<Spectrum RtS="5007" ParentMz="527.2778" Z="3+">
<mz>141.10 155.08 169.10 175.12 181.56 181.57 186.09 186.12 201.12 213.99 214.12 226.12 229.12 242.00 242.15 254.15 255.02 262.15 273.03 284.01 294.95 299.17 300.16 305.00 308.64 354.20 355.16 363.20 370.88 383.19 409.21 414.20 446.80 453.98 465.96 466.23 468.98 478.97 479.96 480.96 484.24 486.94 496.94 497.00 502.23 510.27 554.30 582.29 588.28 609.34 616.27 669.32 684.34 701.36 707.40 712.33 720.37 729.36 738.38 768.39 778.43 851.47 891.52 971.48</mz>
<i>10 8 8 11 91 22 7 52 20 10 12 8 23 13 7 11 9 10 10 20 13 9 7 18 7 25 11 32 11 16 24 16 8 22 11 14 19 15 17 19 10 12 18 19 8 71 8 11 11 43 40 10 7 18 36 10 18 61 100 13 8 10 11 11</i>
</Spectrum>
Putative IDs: {"FPQENLIEVFTSR": "confident, 99%"}
Modifications: none; Molecular formula: C72H110N18O22; Intensity explained: 38%; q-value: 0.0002; From protein: mRNA 3'-end-processing protein RNA14 (RNA14, P25298); Location: 550-562; Organism: Saccharomyces cerevisiae
Fragment annotation:
175.12	y(1)
262.15	y(2)
363.20	y(3)
510.27	y(4)
609.34	y(5)
738.38	y(6)
851.47	y(7)
502.23	b(4)
616.27	b(5)
729.36	b(6)
971.48	b(8)
720.37	y(6)-18
712.33	b(6)-17
588.28	a(5)
701.36	a(6)
355.16	internal PQE
582.29	internal PQENL

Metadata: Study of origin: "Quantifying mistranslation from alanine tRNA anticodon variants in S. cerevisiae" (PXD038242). The material is from Saccharomyces cerevisiae. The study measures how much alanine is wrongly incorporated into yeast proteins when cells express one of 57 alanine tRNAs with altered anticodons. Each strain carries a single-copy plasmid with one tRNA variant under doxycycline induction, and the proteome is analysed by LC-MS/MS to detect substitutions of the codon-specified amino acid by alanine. The sample: material: cells; medium: medium lacking leucine and uracil. Digest: trypsin. The fragmentation method was HCD, and the measurements were made on Orbitrap Eclipse.